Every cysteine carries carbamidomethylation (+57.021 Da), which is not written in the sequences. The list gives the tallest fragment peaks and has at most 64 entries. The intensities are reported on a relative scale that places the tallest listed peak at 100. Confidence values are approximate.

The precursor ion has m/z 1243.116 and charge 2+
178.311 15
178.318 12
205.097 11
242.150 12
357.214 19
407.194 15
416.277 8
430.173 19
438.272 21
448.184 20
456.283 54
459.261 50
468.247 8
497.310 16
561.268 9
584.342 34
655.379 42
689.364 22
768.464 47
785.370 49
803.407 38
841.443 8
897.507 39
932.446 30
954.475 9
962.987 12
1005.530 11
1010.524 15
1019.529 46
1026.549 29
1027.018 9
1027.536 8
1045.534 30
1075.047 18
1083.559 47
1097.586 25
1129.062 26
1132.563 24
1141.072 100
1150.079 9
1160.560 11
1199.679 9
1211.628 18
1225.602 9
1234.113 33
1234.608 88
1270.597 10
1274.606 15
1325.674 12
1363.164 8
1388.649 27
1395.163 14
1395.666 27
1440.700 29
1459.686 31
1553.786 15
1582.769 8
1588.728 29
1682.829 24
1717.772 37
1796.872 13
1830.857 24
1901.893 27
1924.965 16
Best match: LDKVQALEEANNDLENKIQDW (very high, 99%)
Calculated monoisotopic mass: 2484.2132 Da
Cleavages seen: 19 of 20
Protein: Keratin, type I cytoskeletal 9 (KRT9, P35527)
Protein positions: 168-188
Precursor neutral mass: 2484.217 Da
Peak identities: y1 205.097 | internal IQ 242.150 | b3 357.214 | y3-H2O 430.173 | b4-H2O 438.272 | y3 448.184 | b4 456.283 | y4 561.268 | b5 584.342 | b6 655.379 | y5 689.364 | b7 768.464 | y6 803.407 | b8 897.507 | y7 932.446 | b17-NH3 2+ 954.475 | b17 2+ 962.987 | b18-H2O 2+ 1010.524 | b18 2+ 1019.529 | b9 1026.549 | y8 1045.534 | b19-NH3 2+ 1075.047 | b19 2+ 1083.559 | b10 1097.586 | y19 2+ 1129.062 | b20-NH3 2+ 1132.563 | b20 2+ 1141.072 | y9 1160.560 | b11 1211.628 | precursor-H2O 2+ 1234.113 | precursor-NH3 2+ 1234.608 | y10 1274.606 | b12 1325.674 | y11 1388.649 | b13 1440.700 | y12 1459.686 | b14 1553.786 | y13 1588.728 | b15 1682.829 | y14 1717.772 | b16 1796.872 | y15 1830.857 | y16 1901.893 | b17 1924.965

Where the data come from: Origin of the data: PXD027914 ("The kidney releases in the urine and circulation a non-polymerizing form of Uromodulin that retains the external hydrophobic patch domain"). Species sampled: Homo sapiens. Sample conditions: method: Orbitrap Fusion Lumos, chymotrypsin digest, EThcD. Digestion of the proteins employed chymotrypsin. Acquired with HCD fragmentation.